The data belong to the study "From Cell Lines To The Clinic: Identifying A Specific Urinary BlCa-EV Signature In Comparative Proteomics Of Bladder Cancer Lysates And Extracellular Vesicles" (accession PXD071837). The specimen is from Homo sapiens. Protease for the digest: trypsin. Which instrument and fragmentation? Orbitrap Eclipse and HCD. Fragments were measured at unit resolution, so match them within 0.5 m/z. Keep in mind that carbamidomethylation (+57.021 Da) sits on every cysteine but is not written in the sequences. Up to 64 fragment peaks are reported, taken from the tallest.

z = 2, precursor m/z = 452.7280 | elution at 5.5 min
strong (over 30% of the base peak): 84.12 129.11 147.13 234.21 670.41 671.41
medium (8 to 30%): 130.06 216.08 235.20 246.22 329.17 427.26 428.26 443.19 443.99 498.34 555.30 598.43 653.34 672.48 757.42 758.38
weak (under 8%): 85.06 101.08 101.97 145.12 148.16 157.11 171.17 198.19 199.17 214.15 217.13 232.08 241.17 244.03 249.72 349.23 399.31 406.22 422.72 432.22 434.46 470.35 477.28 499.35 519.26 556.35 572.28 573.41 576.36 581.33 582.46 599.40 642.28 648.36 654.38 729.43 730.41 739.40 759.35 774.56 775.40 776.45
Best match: RGN(+0.98)VAGDSK, secure, 98%
Modified residues: deamidation on N3; Molecular formula: C35H61N13O15; Calculated mass: 903.4410 Da; Mass error: +0.5 ppm; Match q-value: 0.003; Stretches of unproven order: R1-G2
Marked peaks:
129.11: a1
147.13: y1
214.15: b2
216.08: y2-H2O
234.21: y2
329.17: b3
349.23: y3
406.22: y4
428.26: b4
443.99: precursor-H2O++
477.28: y5
556.35: b6
576.36: y6
653.34: b7-H2O
758.38: b8
759.35: b8 isotope